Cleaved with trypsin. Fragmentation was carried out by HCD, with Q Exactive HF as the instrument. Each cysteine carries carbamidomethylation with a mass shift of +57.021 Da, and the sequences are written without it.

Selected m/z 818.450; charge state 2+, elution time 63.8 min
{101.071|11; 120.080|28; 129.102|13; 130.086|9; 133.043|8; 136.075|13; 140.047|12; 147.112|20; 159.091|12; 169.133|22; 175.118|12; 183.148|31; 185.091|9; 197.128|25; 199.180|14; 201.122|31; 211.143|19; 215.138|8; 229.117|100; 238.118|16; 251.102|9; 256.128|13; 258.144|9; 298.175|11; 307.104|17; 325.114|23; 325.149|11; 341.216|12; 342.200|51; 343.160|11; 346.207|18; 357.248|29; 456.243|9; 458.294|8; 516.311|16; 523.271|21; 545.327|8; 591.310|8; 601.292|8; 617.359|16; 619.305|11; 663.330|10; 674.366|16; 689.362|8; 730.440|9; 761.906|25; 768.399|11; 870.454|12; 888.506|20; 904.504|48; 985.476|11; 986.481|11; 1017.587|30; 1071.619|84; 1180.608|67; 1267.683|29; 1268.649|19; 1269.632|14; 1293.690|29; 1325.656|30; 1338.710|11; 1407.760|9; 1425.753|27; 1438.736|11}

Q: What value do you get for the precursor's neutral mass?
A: 1634.885 Da, the result of (m/z minus 1.00728) times 2.

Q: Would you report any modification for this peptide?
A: None to report.

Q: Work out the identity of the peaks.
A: 904.504 [y9]; 183.148 [a2]; 1017.587 [y10]; 1267.683 [y12]; 1425.753 [y14]; 761.906 [y15^2]; 147.112 [y1]; 211.143 [b2]; 346.207 [y3]; 617.359 [y6]; 238.118 [int. PSA-H2O]; 516.311 [y5]; 129.102 [y1-H2O]; 256.128 [int. PSA]; 136.075 [imm Y]; 298.175 [b3]; 1338.710 [y13]; 101.071 [imm Q]; 343.160 [int. PSAS]; 619.305 [b6]; 730.440 [y7]; 258.144 [y2-NH3]; 456.243 [b5]; 130.086 [y1-NH3]; 591.310 [a6]; 601.292 [b6-H2O]

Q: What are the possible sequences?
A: LPSASYLSSLTGLAQK, 0.99

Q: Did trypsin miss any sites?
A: None were missed.

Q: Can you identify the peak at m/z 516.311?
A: What appears at m/z 516.311 is y5, namely the last 5 residues (GLAQK), charge 1+.

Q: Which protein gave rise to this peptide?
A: Hemicentin-2-like (LOC116292694, A0A6P8HTE5, Actinia tenebrosa), residues 317 to 332.

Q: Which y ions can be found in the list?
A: y1, y3, y5, y6, y7, y9, y10, y12, y13, y14 and y15.